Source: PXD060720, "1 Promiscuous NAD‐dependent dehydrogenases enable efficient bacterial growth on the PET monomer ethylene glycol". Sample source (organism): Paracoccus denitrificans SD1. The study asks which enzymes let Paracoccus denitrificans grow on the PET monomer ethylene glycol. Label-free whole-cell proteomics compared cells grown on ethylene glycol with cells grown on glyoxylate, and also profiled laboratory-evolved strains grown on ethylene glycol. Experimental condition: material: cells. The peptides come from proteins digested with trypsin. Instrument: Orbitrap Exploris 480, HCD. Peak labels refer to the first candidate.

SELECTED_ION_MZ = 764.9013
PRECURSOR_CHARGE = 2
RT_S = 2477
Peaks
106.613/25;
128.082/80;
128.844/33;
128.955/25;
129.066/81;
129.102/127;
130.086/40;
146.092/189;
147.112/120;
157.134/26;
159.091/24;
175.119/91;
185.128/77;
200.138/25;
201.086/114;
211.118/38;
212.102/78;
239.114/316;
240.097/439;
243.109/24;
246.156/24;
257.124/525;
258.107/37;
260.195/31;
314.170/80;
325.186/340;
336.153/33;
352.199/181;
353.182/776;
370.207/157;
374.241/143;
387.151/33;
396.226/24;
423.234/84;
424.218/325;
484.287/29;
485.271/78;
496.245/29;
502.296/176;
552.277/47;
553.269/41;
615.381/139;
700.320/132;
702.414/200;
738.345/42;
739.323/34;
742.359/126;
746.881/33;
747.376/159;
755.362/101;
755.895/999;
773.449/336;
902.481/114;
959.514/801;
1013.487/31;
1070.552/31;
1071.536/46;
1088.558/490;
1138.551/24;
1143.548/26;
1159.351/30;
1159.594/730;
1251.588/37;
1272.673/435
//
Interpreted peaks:
| m/z | ion |
|---|---|
| 129.10 | y1-H2O |
| 130.09 | y1-NH3 |
| 147.11 | y1 |
| 157.13 | IA-CO internal |
| 185.13 | IA internal |
| 201.09 | AE internal |
| 239.11 | b2-H2O |
| 240.10 | b2-NH3 |
| 243.11 | QN internal |
| 257.12 | b2 |
| 258.11 | AEG internal |
| 260.20 | y2 |
| 314.17 | IAE internal |
| 352.20 | b3-H2O |
| 353.18 | b3-NH3 |
| 370.21 | b3 |
| 374.24 | y3 |
| 387.15 | AEGE internal |
| 423.23 | b4-H2O |
| 424.22 | b4-NH3 |
| 484.29 | y4-H2O |
| 485.27 | y4-NH3 |
| 502.30 | y4 |
| 552.28 | b5-H2O |
| 615.38 | y5 |
| 702.41 | y6 |
| 738.35 | b7-H2O |
| 739.32 | b7-NH3 |
| 755.90 | prec-H2O²⁺ |
| 773.45 | y7 |
| 902.48 | y8 |
| 959.51 | y9 |
| 1070.55 | y10-H2O |
| 1071.54 | y10-NH3 |
| 1088.56 | y10 |
| 1159.59 | y11 |
| 1251.59 | b12-H2O |
| 1272.67 | y12 |
Sequence: QQIAEGEASLQNLK
ID confidence: 99%
Mods: none | Formula: C64H109N19O24 | Calculated mass: 1527.7893 Da | Precursor error: -0.8 ppm | Matched intensity: 82% | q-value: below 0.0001 | Precursor neutral mass: 1527.788 Da | Order taken from the database: none